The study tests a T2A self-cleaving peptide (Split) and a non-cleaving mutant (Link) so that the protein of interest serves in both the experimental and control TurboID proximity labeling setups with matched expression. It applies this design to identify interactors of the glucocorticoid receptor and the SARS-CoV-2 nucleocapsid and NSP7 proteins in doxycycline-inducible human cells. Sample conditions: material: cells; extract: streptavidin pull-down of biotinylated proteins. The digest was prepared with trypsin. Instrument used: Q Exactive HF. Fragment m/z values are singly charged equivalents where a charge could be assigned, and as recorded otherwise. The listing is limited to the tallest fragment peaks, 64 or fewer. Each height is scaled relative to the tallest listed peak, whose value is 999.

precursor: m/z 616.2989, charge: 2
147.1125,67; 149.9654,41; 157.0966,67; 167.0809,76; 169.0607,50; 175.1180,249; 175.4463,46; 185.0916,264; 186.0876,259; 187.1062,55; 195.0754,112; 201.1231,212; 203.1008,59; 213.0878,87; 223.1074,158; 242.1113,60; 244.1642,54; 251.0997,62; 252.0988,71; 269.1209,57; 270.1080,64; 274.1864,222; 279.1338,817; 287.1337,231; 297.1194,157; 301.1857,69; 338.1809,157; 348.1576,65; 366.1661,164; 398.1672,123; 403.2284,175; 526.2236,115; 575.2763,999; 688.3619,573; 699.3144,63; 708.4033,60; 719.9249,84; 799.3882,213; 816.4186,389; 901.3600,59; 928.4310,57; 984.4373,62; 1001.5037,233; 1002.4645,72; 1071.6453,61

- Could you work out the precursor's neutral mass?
  The expression (m/z − 1.00728) × 2 evaluates to 1230.583 Da.

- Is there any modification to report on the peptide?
  No reportable modification.

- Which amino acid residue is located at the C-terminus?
  Arginine, written R.

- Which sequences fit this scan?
  ETGQQIGDEVR
Probability correct: 99%
Close rivals: n/a

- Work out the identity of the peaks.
  - 575.2763: y5
- 279.1338: y5-H2O(2+)
- 688.3619: y6
- 816.4186: y7
- 186.0876: GQ internal
- 175.1180: y1
- 1001.5037: y9
- 287.1337: TGQ internal
- 274.1864: y2
- 799.3882: y7-NH3
- 403.2284: y3
- 398.1672: b4-H2O
- 526.2236: b5-H2O
- 213.0878: b2-H2O
- 270.1080: b3-H2O
- 203.1008: a2
- 269.1209: TGQ-H2O internal

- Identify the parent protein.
  Egl nine homolog 1 (EGLN1, Q9GZT9), residues 217 to 227.

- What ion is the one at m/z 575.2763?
  The ion y5 accounts for m/z 575.2763: the last 5 residues (GDEVR), charge 1+.